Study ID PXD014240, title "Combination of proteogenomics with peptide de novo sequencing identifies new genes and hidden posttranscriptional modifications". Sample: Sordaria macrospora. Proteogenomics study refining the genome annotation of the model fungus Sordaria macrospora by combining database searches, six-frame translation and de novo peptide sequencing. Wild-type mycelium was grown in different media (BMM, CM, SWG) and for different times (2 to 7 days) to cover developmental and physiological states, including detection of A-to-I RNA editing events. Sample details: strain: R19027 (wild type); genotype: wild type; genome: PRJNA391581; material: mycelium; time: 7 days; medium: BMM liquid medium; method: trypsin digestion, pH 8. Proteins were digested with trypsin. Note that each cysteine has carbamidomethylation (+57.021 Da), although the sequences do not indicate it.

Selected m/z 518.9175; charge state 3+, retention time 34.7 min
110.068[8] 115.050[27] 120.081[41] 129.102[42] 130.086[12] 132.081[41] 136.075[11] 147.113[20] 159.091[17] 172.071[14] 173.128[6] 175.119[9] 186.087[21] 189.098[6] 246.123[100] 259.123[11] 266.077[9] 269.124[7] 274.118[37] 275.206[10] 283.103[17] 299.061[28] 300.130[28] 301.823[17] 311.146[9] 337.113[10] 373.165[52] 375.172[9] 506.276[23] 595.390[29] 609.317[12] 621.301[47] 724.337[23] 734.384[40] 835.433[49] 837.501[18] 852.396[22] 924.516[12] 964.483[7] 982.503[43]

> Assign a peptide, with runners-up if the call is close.
SWNGQFTIDCAKK (99%)

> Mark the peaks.
147.113  y1
275.206  y2
506.276  y4
621.301  y5
734.384  y6
835.433  y7
982.503  y8
274.118  b2
129.102  y1-H2O
130.086  y1-NH3
964.483  y8-H2O
246.123  a2
172.071  int. NG
186.087  int. GQ
300.130  int. NGQ
120.081  F immonium
159.091  W immonium

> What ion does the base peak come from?
It is a2 at m/z 246.123: the first 2 residues (SW), charge 1+, minus CO.

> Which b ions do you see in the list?
b2.

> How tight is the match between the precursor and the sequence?
The m/z should be 518.9172 in theory, so the error is +0.6 ppm.

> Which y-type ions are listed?
y1, y2, y4, y5, y6, y7 and y8.